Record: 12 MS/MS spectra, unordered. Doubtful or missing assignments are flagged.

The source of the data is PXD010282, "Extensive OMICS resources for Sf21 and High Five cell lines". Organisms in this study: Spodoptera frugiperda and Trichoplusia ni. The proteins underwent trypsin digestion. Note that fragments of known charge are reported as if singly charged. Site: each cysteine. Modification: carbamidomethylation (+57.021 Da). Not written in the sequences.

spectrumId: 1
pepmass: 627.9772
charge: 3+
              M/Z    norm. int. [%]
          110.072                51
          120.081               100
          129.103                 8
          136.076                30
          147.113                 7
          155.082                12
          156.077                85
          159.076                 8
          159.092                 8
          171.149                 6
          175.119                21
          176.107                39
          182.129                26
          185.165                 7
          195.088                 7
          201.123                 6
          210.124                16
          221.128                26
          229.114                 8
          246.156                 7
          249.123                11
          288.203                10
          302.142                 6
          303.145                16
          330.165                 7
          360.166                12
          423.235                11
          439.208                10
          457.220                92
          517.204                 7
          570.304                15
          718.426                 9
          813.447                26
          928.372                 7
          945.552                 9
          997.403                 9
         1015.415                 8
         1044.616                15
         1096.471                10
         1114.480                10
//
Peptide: unassigned

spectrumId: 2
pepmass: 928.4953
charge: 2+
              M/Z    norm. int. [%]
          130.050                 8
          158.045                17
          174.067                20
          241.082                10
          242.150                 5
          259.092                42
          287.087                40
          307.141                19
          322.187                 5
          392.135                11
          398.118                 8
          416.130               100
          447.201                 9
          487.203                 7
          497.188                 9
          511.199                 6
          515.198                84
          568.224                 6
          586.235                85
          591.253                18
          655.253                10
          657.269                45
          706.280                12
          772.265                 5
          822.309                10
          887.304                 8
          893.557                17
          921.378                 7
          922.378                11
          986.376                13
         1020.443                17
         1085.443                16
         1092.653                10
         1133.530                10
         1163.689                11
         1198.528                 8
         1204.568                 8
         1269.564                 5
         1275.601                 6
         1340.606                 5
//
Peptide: unidentified

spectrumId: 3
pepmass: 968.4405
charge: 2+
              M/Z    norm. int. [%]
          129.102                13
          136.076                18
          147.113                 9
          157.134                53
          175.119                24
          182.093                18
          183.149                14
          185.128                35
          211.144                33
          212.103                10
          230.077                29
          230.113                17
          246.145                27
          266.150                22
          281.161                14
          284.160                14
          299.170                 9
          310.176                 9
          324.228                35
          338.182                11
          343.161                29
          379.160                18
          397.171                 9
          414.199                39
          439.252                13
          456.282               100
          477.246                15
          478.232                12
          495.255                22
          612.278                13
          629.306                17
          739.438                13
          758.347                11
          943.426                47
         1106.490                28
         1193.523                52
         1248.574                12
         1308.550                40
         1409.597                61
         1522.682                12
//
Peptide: none found

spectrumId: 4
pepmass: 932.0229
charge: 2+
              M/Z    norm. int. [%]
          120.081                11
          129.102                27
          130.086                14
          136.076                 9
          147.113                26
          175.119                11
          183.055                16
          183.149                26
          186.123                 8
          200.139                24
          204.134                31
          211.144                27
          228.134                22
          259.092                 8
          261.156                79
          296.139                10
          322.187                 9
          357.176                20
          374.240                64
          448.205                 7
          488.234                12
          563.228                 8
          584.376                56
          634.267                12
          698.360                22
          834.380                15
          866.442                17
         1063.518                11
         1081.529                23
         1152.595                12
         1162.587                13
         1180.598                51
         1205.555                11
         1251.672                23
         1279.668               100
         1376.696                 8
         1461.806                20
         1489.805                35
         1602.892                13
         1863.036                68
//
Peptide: MNSCVKIVHPIPLLNK
Probability correct: 40%
Fragment matches: 1279.67 = b11, 261.16 = y2, 1863.04 = precursor, 374.24 = y3, 584.38 = y5, 1489.81 = b13, 129.10 = y1-H2O, 211.14 = int PI, 147.11 = y1, 183.15 = int PI-CO, 200.14 = int LN-CO, 1251.67 = a11, 228.13 = int LN, 1461.81 = a13, 130.09 = y1-NH3, 1602.89 = b14

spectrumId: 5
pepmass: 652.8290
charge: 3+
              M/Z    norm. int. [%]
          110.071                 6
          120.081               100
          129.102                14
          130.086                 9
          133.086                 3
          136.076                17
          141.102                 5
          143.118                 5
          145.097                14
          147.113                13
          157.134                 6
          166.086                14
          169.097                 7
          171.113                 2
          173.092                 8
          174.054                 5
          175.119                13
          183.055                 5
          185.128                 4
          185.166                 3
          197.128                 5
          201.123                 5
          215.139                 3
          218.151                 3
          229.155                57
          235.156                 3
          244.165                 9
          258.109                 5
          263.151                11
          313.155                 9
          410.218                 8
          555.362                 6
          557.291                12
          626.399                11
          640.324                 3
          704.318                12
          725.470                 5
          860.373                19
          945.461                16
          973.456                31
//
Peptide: unidentified

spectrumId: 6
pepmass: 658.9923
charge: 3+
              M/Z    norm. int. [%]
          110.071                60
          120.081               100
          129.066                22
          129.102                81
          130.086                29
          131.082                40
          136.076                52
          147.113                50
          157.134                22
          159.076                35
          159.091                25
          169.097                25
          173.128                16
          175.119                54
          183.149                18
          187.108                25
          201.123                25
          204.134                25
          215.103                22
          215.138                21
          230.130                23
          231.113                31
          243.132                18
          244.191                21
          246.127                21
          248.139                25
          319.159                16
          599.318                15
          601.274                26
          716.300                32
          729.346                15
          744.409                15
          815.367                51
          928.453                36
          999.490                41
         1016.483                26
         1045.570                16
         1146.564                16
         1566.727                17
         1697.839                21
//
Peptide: TPSSNDLKNPM[Oxidation]KDGNVNK
Probability correct: 45%
Next best: VESPRCVRSFTGHANEK at M+1 (20%)
Fragment matches for the leading candidate: 129.10 = y1-H2O, 147.11 = y1, 131.08 = y2²⁺, 928.45 = y17-H2O²⁺, 130.09 = y1-NH3, 601.27 = b11²⁺

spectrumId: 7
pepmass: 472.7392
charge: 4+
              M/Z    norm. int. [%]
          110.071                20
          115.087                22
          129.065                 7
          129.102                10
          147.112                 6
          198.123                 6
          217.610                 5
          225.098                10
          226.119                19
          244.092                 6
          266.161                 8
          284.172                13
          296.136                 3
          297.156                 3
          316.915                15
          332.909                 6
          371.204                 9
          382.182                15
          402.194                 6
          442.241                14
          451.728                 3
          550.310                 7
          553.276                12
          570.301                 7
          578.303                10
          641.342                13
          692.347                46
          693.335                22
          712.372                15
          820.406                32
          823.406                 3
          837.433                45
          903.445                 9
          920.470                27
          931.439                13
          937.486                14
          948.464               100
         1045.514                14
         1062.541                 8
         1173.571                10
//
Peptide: unassigned

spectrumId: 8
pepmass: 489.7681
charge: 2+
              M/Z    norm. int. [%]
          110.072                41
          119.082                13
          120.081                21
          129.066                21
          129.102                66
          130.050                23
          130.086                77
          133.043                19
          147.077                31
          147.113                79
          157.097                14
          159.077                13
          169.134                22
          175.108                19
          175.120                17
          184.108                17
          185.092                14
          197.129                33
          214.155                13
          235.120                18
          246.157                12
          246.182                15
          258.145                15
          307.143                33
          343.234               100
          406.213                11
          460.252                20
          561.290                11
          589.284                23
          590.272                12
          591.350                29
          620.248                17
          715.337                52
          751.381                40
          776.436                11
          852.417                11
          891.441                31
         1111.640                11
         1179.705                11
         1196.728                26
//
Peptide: TTSVALVCK
Probability correct: 80%
Fragment matches: 147.11 = y1, 130.09 = y1-NH3, 129.10 = y1-H2O, 307.14 = y2, 133.04 = C(cam) immonium, 175.11 = a2, 258.15 = int SVA, 185.09 = b2-H2O, 406.21 = y3, 776.44 = y7

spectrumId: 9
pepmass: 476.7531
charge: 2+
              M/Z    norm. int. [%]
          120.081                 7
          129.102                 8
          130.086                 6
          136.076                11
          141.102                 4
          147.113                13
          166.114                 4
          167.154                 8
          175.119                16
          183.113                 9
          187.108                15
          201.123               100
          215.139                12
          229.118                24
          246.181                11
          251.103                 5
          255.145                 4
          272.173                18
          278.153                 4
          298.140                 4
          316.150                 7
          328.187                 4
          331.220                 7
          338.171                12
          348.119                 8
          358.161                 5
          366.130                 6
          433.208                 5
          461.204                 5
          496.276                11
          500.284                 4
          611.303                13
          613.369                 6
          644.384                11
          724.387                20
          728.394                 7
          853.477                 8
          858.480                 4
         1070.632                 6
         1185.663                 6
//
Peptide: DLLDSYVK
Probability correct: 90%
Precursor mass error: +0.4 ppm
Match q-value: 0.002
Stretches of unproven order: D1-L2, S5-Y6
Fragment matches: 201.12 = a2, 229.12 = b2, 724.39 = y6, 611.30 = y5, 147.11 = y1, 136.08 = Y immonium, 496.28 = y4, 246.18 = y2, 348.12 = int DSY-H2O, 129.10 = y1-H2O, 316.15 = int LDS, 366.13 = int DSY, 130.09 = y1-NH3, 251.10 = int SY, 298.14 = int LDS-H2O

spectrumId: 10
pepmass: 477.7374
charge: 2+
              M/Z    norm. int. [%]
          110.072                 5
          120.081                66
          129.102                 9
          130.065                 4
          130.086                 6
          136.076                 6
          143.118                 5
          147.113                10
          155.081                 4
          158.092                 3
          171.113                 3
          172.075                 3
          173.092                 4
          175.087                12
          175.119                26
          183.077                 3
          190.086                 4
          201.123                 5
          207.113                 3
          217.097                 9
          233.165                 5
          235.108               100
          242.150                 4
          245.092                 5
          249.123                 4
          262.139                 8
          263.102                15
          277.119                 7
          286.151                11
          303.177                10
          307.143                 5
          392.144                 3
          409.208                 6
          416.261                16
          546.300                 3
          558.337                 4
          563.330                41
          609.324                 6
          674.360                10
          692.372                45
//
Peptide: DFEFLQR
Probability correct: 85%
Precursor mass error: -0.5 ppm
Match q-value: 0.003
Stretches of unproven order: D1-F2
Fragment matches: 235.11 = a2, 120.08 = F immonium, 692.37 = y5, 563.33 = y4, 175.12 = y1, 416.26 = y3, 263.10 = b2, 286.15 = y2-NH3, 303.18 = y2, 674.36 = y5-H2O, 277.12 = int FE, 245.09 = b2-H2O, 249.12 = int FE-CO, 242.15 = int LQ, 158.09 = y1-NH3, 392.14 = b3, 546.30 = y4-NH3

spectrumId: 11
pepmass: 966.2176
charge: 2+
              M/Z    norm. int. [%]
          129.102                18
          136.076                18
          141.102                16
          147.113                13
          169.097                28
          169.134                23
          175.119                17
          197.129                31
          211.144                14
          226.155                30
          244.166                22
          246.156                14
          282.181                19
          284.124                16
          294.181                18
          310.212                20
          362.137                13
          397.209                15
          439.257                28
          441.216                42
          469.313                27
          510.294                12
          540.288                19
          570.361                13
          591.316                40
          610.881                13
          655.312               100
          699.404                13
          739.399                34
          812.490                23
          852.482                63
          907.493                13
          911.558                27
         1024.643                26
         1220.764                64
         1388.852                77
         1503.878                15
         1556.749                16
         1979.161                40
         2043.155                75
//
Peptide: no peptide assigned

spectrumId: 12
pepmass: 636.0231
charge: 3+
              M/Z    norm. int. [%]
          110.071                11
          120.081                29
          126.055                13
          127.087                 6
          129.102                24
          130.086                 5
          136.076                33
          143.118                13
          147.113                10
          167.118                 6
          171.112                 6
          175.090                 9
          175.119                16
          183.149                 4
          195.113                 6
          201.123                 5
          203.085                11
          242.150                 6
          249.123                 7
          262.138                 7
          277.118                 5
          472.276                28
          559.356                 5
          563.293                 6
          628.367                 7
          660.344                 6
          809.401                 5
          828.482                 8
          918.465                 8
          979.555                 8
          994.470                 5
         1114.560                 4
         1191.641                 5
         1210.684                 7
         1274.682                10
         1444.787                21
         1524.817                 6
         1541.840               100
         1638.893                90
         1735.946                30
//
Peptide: no reliable match